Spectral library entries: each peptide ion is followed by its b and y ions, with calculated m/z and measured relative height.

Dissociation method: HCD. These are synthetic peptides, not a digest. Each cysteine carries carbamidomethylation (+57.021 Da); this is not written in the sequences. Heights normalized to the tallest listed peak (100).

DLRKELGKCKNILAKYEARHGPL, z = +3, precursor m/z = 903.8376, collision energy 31
229.155 18 y2
286.176 9 y3
385.219 9 b3
423.235 18 y4
535.791 9 y9^2
550.798 9 b9^2
571.309 9 y10^2
579.336 14 y5
614.845 27 b10^2
627.851 9 y11^2
642.357 18 b5
650.373 41 y6
671.867 27 b11^2
684.393 9 y12^2
728.409 82 b12^2
741.415 14 y13^2
755.441 27 b6
779.416 41 y7
784.951 100 b13^2
805.462 5 y14^2
812.462 14 b7
820.469 95 b14^2
884.517 59 b15^2
940.557 18 b8
942.479 95 y8
966.048 18 b16^2
1034.578 9 y18^2
1066.088 9 b18^2
1070.574 59 y9
1141.611 77 y10
1144.139 9 b19^2
1163.147 5 y20^2
1212.668 5 b20^2
1228.683 5 b10
1254.695 41 y11
1367.779 5 y12

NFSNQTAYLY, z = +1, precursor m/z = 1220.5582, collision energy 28
262.119 57 b2
295.165 9 y2
349.151 21 b3
458.229 4 y3
463.194 26 b4
591.252 80 b5
692.300 61 b6
758.372 9 y6
763.337 100 b7
872.415 4 y7
926.400 92 b8
959.447 4 y8
1039.484 48 b9

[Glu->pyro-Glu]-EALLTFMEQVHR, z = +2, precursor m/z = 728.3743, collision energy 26
175.119 39 y1
296.160 28 b3
312.178 53 y2
400.198 4 y6^2
409.245 42 b4
411.246 22 y3
473.732 22 y7^2
510.292 77 b5
524.256 76 y8^2
539.305 32 y4
580.798 44 y9^2
637.340 15 y10^2
657.361 15 b6
668.347 56 y5
788.401 8 b7
799.388 83 y6
917.444 4 b8
946.456 100 y7
1045.502 1 b9
1047.504 90 y8
1144.571 4 b10
1160.588 7 y9
1281.630 8 b11

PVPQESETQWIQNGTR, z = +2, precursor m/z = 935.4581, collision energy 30
175.119 2 y1
197.128 7 b2
333.188 7 y3
447.231 6 y4
551.282 2 b5
575.290 14 y5
688.374 9 y6
837.398 100 y14^2
874.453 15 y7
886.932 4 y15^2
1002.512 8 y8
1103.559 11 y9
1232.602 5 y10
1319.634 12 y11
1448.676 12 y12
1576.735 1 y13
1673.788 6 y14

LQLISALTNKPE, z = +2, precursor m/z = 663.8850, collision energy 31
148.060 15 y1
242.150 100 b2
245.113 31 y2
355.234 62 b3
373.208 13 y3
468.318 6 b4
487.251 10 y4
588.299 16 y5
590.358 2 b11^2
626.387 5 b6
701.383 12 y6
772.420 10 y7
859.452 46 y8
972.536 25 y9
1085.620 31 y10

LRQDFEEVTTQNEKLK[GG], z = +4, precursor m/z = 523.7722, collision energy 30
257.143 11 b4^2
261.156 33 y1
270.192 9 b2
330.677 11 b5^2
359.196 5 y8^3
373.214 4 y5^2
374.240 25 y2
395.198 22 b6^2
398.251 4 b3
437.243 20 y6^2
459.719 22 b7^2
487.767 28 y7^2
502.335 22 y3
509.254 6 b8^2
513.278 90 b4
538.291 29 y8^2
559.777 8 b9^2
587.825 11 y9^2
611.311 3 b15^3
631.377 21 y4
652.346 6 y10^2
660.346 84 b5
745.420 57 y5
789.389 72 b6
790.402 27 y12^2
873.479 23 y6
918.432 100 b7
974.527 19 y7
1017.500 10 b8
1075.574 9 y8